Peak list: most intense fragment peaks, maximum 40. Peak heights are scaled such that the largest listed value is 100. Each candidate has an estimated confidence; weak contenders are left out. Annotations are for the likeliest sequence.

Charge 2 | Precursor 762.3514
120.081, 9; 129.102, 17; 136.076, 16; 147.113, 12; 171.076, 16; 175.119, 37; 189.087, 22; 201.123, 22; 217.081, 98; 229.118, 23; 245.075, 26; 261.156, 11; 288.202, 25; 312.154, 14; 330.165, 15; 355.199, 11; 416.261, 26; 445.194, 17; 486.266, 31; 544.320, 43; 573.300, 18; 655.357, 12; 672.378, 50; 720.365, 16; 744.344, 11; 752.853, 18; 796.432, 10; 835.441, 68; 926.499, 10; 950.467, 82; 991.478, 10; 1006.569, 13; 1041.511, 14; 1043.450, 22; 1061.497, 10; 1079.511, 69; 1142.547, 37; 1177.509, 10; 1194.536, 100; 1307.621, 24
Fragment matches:
imm Y	136.076
y_1	175.119
a_2	189.087
DL-CO internal	201.123
b_2	217.081
DL internal	229.118
DE internal	245.075
y_2	288.202
b_3-H2O	312.154
b_3	330.165
y_3	416.261
b_4	445.194
y_4	544.320
y_5-NH3	655.357
y_5	672.378
y_6	835.441
y_7	950.467
y_8-H2O	1061.497
y_8	1079.511
y_9-NH3	1177.509
y_9	1194.536
y_10	1307.621
Plausible peptides:
1) TDLDEDYQQQLR	secure
Modifications: none
Precursor error: -1.1 ppm
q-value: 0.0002
Protein match: A-kinase anchor protein 9 (Akap9, A0A2B4SAQ0)
Taxon: Stylophora pistillata
Measured neutral mass: 1522.688 Da

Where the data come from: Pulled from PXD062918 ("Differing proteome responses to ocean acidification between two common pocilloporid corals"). organism=Stylophora pistillata. Proteolysis was carried out with trypsin. These are HCD spectra.